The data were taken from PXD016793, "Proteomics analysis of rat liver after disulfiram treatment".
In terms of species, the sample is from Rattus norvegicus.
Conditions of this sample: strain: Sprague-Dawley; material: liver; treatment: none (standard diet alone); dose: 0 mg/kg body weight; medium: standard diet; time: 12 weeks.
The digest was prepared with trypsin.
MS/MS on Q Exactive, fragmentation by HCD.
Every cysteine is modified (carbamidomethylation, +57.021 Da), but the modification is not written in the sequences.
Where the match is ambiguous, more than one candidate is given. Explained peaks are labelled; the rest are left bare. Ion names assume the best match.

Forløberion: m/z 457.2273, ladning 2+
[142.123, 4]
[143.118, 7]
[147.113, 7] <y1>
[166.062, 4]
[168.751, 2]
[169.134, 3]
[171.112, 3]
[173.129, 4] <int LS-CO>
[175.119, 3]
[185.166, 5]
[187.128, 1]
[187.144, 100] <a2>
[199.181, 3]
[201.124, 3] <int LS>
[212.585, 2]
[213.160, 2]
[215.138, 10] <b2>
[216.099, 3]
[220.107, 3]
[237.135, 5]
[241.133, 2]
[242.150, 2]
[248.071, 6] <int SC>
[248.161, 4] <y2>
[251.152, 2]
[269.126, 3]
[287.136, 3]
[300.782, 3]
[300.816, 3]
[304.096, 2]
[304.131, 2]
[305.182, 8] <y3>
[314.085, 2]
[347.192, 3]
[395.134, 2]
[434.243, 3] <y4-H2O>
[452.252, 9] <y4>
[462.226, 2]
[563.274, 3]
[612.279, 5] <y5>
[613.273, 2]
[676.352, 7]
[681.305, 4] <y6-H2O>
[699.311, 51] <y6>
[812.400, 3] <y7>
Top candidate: TLSCFGTK - 99%
Chemical formula: C39H64N10O13S
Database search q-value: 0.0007
Protein: Arginase-1 (Arg1, P07824)
Protein's organism: Rattus norvegicus
Precursor neutral mass: 912.440 Da
Cleavage: one end was not made by the enzyme
Order not fixed by the main ion series: none